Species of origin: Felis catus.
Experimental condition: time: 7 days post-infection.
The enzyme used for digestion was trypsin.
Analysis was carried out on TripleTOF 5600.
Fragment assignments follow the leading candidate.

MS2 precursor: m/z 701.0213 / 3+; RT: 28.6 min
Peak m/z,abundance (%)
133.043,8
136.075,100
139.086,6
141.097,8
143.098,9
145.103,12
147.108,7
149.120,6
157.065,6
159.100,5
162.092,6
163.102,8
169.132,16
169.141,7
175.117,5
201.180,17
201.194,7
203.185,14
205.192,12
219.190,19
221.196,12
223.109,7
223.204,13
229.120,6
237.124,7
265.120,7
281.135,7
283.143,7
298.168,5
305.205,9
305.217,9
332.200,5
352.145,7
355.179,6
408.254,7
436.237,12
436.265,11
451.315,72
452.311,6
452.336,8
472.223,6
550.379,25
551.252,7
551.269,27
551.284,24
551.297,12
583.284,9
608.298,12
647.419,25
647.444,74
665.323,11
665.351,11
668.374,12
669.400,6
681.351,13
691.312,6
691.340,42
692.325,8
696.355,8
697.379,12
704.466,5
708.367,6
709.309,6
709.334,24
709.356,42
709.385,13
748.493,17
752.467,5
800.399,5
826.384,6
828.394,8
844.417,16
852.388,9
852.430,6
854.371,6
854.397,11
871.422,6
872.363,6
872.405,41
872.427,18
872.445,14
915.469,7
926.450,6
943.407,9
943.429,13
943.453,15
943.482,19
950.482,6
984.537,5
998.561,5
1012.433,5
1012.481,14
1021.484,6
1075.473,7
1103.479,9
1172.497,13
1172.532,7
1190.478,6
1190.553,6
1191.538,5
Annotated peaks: y1 at 451.315 | y2 at 550.379 | y3 at 647.444 | y4 at 748.493 | b2 at 551.284 | b3 at 608.298 | b4 at 709.356 | b5 at 872.405 | b6 at 943.453 | b7 at 1103.479 | b4-18 at 691.340 | b5-18 at 854.397 | b8-18 at 1172.497 | a1 at 408.254 | a4 at 681.351 | a5 at 844.417 | imm C(cam) at 133.043 | imm Y at 136.075
Proposed sequence: (itraq8)-MDGTYAC(cam)SYTPVK(itraq8), probability 0.99
Elemental formula: C78[13C]14H145N21[15N]2O28S2
Share of listed intensity explained: 42%
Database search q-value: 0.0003
Protein match: Calponin-homology (CH) domain-containing protein (FLNB, A0ABI7YC43)
Position in protein: 700-712
Residues whose order the peaks leave open: M1-D2, S8-Y9